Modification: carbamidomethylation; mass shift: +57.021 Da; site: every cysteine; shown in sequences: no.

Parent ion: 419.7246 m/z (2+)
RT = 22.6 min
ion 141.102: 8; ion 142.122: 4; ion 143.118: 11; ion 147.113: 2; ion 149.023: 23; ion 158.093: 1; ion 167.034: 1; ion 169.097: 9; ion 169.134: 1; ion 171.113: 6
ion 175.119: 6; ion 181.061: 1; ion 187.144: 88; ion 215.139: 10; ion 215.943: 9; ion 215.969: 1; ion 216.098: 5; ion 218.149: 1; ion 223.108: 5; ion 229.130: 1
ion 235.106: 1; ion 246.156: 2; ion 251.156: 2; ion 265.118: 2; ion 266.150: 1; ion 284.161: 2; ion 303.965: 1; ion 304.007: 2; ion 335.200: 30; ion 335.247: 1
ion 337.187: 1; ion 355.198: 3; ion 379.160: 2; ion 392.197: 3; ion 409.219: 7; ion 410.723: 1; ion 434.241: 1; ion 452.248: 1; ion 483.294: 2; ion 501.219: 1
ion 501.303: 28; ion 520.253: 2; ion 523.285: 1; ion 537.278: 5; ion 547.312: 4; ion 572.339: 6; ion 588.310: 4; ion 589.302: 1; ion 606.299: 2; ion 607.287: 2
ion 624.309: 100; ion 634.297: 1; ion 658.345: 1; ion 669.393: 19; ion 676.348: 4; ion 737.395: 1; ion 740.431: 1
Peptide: TISQYAR (99%)
Mods: none | Formula: C36H59N11O12 | Mass error: +0.2 ppm | Matched intensity: 54% | Bonds covered: 6 of 6 | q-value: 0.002 | Order not shown by the fragments: none
Ion assignments: 158.093 y1-NH3, 175.119 y1, 187.144 a2, 215.139 b2, 216.098 SQ internal, 229.130 y2-NH3, 235.106 YA internal, 246.156 y2, 284.161 b3-H2O, 379.160 SQY internal, 392.197 y3-NH3, 409.219 y3, 410.723 prec-H2O++, 520.253 y4-NH3, 537.278 y4, 606.299 y5-H2O, 607.287 y5-NH3, 624.309 y5, 737.395 y6

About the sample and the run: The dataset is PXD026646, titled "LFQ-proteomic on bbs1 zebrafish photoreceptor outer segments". Species sampled: Danio rerio. Recorded for this sample: material: photoreceptor outer segments (retina); genotype: bbs1 knockout; time: adult, 5 months; extract: sucrose gradient enriched outer segments. The protein sample was treated with trypsin for digestion. Spectra were acquired by HCD fragmentation; the instrument was Q Exactive HF.